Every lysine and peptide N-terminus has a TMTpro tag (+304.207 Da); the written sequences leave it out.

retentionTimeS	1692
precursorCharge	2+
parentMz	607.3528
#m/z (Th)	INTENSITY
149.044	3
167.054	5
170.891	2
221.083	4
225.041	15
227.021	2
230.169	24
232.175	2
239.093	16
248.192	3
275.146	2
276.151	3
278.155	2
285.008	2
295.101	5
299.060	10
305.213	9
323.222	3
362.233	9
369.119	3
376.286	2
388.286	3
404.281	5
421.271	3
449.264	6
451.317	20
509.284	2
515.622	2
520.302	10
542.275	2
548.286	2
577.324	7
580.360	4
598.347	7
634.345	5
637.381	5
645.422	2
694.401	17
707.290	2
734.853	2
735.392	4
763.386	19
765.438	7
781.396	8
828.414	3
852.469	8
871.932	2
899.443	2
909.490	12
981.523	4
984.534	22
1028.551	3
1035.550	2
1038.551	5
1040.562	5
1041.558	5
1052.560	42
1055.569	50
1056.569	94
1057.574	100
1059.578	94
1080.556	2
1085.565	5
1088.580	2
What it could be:
1. GSAGGEK, confident
Elemental formula: C39[13C]14H90N10[15N]4O17; Calculated monoisotopic mass: 1212.6959 Da; Cleavages seen: 6 of 6; Precursor neutral mass: 1212.691 Da; Residues whose order the peaks leave open: none
Ions assigned: y1 (451.32), y2 (580.36), y3 (637.38), y4 (694.40), y5 (765.44), y6 (852.47), b1 (362.23), b2 (449.26), b3 (520.30), b4 (577.32), b5 (634.35), b6 (763.39), a2 (421.27), a6 (735.39), parent-H2O++ (598.35), intact tag (305.21)

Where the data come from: The sample: fraction: 7. Proteins were cut into peptides with trypsin. Fragmentation by HCD.